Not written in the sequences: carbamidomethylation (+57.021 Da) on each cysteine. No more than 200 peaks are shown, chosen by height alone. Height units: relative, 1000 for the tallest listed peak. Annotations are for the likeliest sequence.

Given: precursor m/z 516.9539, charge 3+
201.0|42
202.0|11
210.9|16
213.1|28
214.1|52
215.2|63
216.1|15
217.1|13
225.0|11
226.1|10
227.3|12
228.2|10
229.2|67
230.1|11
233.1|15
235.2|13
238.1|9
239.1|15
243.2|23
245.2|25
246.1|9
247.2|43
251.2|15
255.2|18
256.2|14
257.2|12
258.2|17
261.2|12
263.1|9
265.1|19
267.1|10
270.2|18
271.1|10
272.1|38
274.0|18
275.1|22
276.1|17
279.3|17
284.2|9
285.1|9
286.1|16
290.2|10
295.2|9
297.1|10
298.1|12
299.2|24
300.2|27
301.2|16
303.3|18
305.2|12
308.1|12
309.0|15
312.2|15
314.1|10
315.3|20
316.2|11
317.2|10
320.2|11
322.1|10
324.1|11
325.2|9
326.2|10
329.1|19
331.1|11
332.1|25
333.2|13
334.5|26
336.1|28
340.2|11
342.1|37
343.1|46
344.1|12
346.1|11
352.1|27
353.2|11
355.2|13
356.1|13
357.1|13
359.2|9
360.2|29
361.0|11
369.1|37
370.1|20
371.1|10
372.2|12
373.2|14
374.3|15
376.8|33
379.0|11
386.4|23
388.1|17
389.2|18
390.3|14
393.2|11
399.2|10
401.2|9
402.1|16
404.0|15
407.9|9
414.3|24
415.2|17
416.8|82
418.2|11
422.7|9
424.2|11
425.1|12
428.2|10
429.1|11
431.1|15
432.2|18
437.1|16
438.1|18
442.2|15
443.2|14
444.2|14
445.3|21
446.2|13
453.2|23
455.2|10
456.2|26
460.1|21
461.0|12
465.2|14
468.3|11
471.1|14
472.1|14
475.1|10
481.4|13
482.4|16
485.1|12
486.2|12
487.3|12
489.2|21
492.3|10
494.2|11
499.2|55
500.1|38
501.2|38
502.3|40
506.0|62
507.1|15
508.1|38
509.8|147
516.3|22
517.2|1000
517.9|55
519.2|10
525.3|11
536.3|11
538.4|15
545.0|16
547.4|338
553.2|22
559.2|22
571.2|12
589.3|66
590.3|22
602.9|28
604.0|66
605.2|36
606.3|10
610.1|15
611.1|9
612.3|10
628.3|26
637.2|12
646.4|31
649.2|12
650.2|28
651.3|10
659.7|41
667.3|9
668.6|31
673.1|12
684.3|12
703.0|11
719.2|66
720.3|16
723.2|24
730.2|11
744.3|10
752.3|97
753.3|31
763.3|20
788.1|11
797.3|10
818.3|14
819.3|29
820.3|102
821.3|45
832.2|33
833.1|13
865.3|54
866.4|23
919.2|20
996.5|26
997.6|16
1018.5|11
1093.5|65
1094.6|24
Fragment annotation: 275.1: y2, 332.1: y3, 445.3: y4, 502.3: y5, 589.3: y6, 752.3: y7, 376.8: y7^2, 996.5: y9, 499.2: y9^2, 1093.5: y10, 547.4: y10^2, 604.0: y11^2, 668.6: y12^2, 214.1: b2, 343.1: b3, 456.2: b4, 684.3: b6, 590.3: y6 M+1, 753.3: y7 M+1, 997.6: y9 M+1, 1094.6: y10 M+1
Plausible peptides:
#1 NVELPMIYSGIGKK (99%)
Theoretical neutral mass: 1547.8382 Da | Precursor mass error: +1.1 ppm | Explained intensity: 20% | Organism: Bacillus subtilis | Order not fixed by the main ion series: N1-V2

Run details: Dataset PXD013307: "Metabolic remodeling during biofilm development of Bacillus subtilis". Sample organism: Bacillus subtilis subsp. subtilis NCIB 3610 = ATCC 6051 = DSM 10. The sample: strain: NCIB 3610; material: pellicle biofilm cells; time: 32 h. The digestion used trypsin. Fragmentation type: HCD. The fragment scans are low resolution (about ±0.5 m/z).